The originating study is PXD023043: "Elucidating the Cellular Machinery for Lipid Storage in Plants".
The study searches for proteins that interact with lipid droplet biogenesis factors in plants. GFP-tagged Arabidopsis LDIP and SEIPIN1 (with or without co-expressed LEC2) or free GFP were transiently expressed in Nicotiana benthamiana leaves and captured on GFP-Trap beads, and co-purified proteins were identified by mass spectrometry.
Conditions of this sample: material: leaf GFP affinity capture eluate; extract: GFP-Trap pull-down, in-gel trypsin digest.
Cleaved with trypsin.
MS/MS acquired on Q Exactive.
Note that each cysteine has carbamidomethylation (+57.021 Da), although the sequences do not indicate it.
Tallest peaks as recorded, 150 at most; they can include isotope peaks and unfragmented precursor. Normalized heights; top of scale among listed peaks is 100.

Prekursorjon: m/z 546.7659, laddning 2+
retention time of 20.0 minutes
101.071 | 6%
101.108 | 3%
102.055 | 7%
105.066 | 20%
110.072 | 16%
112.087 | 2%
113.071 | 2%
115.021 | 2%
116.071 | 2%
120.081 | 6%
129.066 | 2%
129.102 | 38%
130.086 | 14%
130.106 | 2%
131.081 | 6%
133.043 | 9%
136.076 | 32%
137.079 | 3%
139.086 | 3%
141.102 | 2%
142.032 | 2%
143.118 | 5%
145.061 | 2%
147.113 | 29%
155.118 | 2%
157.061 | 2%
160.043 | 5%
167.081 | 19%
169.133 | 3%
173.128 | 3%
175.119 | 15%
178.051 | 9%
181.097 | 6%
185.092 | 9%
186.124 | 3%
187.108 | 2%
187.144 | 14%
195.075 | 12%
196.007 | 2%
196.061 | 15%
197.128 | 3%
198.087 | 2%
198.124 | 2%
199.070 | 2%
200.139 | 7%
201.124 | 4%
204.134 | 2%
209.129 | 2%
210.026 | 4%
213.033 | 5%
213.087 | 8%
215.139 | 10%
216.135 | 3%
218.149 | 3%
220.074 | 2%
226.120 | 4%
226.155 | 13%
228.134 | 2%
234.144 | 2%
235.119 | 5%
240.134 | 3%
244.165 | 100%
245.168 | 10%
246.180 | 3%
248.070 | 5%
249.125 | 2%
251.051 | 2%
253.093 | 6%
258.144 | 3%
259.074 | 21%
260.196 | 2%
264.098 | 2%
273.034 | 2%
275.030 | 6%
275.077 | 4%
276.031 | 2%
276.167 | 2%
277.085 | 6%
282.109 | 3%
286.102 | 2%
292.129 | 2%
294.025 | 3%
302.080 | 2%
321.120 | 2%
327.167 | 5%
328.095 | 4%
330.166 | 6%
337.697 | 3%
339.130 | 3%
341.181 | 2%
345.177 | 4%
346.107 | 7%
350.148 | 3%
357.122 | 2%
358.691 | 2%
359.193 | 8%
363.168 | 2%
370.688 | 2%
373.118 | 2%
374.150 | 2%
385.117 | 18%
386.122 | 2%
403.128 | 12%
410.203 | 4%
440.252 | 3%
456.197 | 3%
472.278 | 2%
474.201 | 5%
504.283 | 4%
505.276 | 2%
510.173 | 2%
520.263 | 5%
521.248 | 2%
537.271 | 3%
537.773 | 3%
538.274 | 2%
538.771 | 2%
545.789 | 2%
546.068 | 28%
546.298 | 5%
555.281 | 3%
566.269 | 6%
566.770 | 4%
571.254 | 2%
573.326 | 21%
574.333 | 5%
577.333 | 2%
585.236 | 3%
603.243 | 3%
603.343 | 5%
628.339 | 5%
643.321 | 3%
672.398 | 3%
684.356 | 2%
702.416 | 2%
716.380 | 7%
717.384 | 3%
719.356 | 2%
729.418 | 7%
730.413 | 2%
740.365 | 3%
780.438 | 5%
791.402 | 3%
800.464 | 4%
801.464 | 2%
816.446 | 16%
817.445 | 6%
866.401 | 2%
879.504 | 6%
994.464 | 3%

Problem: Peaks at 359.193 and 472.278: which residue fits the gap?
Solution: The gap is 113.085, which matches leucine or isoleucine (L/I), residue mass 113.084.

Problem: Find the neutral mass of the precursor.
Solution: The neutral mass is 1091.517 Da, from (m/z − 1.00728) × 2.

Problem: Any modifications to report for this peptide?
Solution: Yes. To be listed: oxidation on M2.

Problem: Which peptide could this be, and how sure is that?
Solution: EM[Oxidation]SGVTIDPK
Estimated probability: 0.99
Could also be: n/a

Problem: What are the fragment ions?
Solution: 147.113 y1, 244.165 y2, 359.193 y3, 472.278 y4, 573.326 y5, 672.398 y6, 729.418 y7, 816.446 y8, 277.085 b2, 129.102 y1-H2O, 130.086 y1-NH3, 226.155 y2-H2O, 341.181 y3-H2O, 213.087 b2-CH4SO, 259.074 b2-H2O, 346.107 b3-H2O, 403.128 b4-H2O, 603.243 b6-H2O, 102.055 a1, 240.134 internal GVT-H2O, 258.144 internal GVT, 330.166 internal TID, 345.177 internal SGVT, 101.108 immonium K, 130.106 y1-H2O isotope, 245.168 y2 isotope, 574.333 y5 isotope, 817.445 y8 isotope

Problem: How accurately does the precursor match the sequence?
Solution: The mass error is +0.3 ppm, as the calculated m/z is 546.7657.

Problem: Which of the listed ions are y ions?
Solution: y1, y2, y3, y4, y5, y6, y7 and y8.

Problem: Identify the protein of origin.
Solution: Glyoxysomal fatty acid beta-oxidation multifunctional protein MFP-a (LOC104220198, A0A1U7VWJ8, Nicotiana sylvestris), residues 609 to 618; the same sequence is also encoded elsewhere (other genes: 2).

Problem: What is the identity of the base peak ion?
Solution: m/z 244.165 is identified as y2, representing the last 2 residues (PK), charge 1+.